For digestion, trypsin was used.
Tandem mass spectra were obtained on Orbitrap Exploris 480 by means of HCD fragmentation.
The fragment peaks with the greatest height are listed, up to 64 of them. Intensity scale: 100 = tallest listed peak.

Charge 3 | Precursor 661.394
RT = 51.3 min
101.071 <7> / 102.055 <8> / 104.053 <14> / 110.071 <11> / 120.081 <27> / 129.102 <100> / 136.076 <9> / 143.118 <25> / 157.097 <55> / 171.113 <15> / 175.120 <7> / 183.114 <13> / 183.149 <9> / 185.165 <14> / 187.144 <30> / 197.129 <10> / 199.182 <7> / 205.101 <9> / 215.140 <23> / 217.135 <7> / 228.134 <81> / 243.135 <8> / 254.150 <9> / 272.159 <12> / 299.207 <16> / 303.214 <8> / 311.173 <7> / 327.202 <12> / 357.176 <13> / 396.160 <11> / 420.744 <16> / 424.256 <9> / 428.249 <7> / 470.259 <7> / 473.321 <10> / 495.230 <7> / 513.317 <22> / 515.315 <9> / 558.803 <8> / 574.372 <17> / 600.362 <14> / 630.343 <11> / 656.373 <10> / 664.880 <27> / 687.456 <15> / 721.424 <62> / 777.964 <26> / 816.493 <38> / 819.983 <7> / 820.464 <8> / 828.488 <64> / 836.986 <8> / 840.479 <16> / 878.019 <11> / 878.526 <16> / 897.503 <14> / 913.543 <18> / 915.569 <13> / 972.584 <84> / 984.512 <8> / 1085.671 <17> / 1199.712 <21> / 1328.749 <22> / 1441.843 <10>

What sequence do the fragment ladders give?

The precursor is at m/z 661.394, its charge is 3+, and its neutral mass is 1981.160 Da.

Beginning at water plus a proton (19.018), read the y ions from the C-terminus:
y2 303.214: +284.196 = a gap that could be K + R
y4 473.321: +170.107 = a gap that could be A + V, or G + L/I
y5 574.372: +101.051 = T
y6 687.456: +113.084 = L/I
y7 816.493: +129.037 = E
y8 915.569: +99.076 = V
y9 972.584: +57.015 = G
y10 1085.671: +113.087 = L/I
y11 1199.712: +114.041 = N
y12 1328.749: +129.037 = E
y13 1441.843: +113.094 = L/I
What is left from the last y ion to MH+: 540.32 = an unassigned stretch

b ladder (N-terminus first), start = proton (1.007):
b? 157.097: +156.090 = a gap that could be R, or G + V
b? 228.134: +71.037 = A
b? 327.202: +99.068 = V
b? 428.249: +101.047 = T
b? 897.503: +469.254 = an unassigned stretch

Given the precursor mass, the b ion at 428.249 and the y ion at 1441.843 break bonds that are 113.08 apart: L/I

These singly charged ions give only part of the sequence: <gap 156.090>AVTLLENLGVELT<gap 170.107><gap 284.196>. Mass does not tell L from I, so L stands for either.

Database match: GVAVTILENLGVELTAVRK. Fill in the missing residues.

Gap 156.090 -> GV (156.090)
Gap 170.107 -> AV (170.106)
Gap 284.196 -> RK (284.196)
Whole peptide: calculated 1981.157 Da, measured 1981.160.

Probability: 0.99
Annotation:
  102.055 immonium E
  129.102 a2
  143.118 int(VA-CO)
  157.097 b2
  171.113 int(VA)
  187.144 int(TI-CO)
  197.129 int(TI-H2O)
  215.140 int(TI)
  228.134 b3
  243.135 int(LE)
  254.150 int(AVT-H2O)
  272.159 int(AVT)
  299.207 a4
  303.214 y2
  327.202 b4
  357.176 int(LEN)
  428.249 b5
  470.259 int(ILEN)
  473.321 y4
  574.372 y5
  600.362 y11²⁺
  656.373 y12-NH3²⁺
  664.880 y12²⁺
  687.456 y6
  721.424 y13²⁺
  777.964 y14²⁺
  816.493 y7
  819.983 y15-NH3²⁺
  828.488 y15²⁺
  878.019 y16²⁺
  878.526 y16²⁺ iso1
  897.503 b9
  913.543 y17²⁺
  915.569 y8
  972.584 y9
  1085.671 y10
  1199.712 y11
  1328.749 y12
  1441.843 y13